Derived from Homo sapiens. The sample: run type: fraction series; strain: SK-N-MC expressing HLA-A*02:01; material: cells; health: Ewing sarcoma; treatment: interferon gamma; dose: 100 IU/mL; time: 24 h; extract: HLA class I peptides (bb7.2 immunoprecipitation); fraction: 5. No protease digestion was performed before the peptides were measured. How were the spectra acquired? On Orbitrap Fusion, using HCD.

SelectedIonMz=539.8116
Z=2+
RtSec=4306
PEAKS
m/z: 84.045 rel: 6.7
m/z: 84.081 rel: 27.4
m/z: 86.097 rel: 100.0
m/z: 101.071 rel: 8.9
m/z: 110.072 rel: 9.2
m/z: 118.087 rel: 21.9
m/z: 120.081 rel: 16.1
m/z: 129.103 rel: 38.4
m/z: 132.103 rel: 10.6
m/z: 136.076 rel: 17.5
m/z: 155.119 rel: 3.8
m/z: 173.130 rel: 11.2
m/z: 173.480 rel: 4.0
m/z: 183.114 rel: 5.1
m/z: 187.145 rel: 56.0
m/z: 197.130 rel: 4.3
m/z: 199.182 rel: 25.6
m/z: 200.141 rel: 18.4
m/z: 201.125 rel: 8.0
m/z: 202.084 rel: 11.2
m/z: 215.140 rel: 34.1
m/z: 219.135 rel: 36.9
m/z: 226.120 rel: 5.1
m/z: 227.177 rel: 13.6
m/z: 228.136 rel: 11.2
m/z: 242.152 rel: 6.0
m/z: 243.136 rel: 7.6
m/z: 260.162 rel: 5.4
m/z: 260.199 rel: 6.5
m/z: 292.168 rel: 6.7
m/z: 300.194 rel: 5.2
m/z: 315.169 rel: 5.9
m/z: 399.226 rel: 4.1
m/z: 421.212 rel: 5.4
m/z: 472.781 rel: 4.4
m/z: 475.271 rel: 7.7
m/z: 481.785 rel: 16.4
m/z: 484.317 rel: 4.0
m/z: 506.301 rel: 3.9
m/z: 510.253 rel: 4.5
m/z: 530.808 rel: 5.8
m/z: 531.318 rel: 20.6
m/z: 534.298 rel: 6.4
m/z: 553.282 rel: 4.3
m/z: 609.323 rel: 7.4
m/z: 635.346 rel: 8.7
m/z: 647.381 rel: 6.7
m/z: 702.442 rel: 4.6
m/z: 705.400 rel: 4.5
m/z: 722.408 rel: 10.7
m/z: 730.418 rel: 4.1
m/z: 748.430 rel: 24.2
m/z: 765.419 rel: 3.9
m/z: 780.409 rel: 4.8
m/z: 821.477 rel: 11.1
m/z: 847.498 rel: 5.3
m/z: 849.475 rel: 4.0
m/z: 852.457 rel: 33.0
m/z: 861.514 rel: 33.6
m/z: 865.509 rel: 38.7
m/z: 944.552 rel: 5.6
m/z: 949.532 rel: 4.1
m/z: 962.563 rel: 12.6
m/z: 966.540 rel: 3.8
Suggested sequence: LLSLYDNKI (prob. 0.45); LLSNLYDKL (prob. 0.15)
The fragments do not clearly separate these candidates.
Precursor neutral mass: 1077.609 Da
Fragment assignments (first sequence):
* 84.08 = immonium K-NH3
* 86.10 = immonium L/I
* 132.10 = y1
* 136.08 = immonium Y
* 199.18 = a2
* 227.18 = b2
* 260.20 = y2
* 530.81 = p-H2O++
* 765.42 = y6
* 852.46 = y7